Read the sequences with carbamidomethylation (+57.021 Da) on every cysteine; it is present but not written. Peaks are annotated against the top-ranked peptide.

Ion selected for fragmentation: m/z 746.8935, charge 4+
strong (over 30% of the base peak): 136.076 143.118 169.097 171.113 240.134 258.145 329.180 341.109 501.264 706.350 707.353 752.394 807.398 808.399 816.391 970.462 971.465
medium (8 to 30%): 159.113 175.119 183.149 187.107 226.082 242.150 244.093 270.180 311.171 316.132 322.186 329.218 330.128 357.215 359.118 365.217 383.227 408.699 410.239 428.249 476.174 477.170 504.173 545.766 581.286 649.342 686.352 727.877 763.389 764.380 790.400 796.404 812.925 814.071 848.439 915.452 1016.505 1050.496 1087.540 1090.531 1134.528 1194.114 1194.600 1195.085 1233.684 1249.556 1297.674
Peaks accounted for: y4 (501.264); y7 +PAM[+15.9949] (816.391); y7²⁺ (408.699); y8 +V (915.452); y9 +T (1016.505); y10 +A (1087.540); y12 +PI (1297.674); y12²⁺ (649.342); y23³⁺ (796.404); b2 +VS (187.107); b3 +A (258.145); b4 +V (357.215); b5 +A (428.249); y7-CH4SO (752.394); y12-CH4SO (1233.684); b2-H2O (169.097); b3-H2O (240.134); b5-H2O (410.239); a2 (159.113); a4 (329.218); int AVA (242.150); int VAV (270.180); int PAM[+15.9949] (316.132); int SAVA (329.180); int TPIA (383.227)
Peptide matches:
* VSAVAVAPTSVHSSVGHTPIATVPAM[+15.9949]PQEK, probability 0.90
Mods: oxidation on M26
Formula: C130H214N36O42S
Theoretical neutral mass: 2983.5437 Da
Mass error: +0.4 ppm
Explained intensity: 39%
Bonds covered: 11 of 29
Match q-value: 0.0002
Precursor neutral mass: 2983.545 Da
Probably co-isolated: ENDYYTPTGEFR, charge 2, m/z 746.32; its peaks: y1 (175.119); b2 (244.093); y2 (322.186); b3 (359.118); y6 (706.350); y7 (807.398); y8 (970.462)

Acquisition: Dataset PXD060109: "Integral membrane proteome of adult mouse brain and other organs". Material from Mus musculus was analysed. Experimental condition: genotype: wild type; material: intestine; extract: integral membrane fraction (carbonate-extracted); time: adult. The proteins had been digested by trypsin.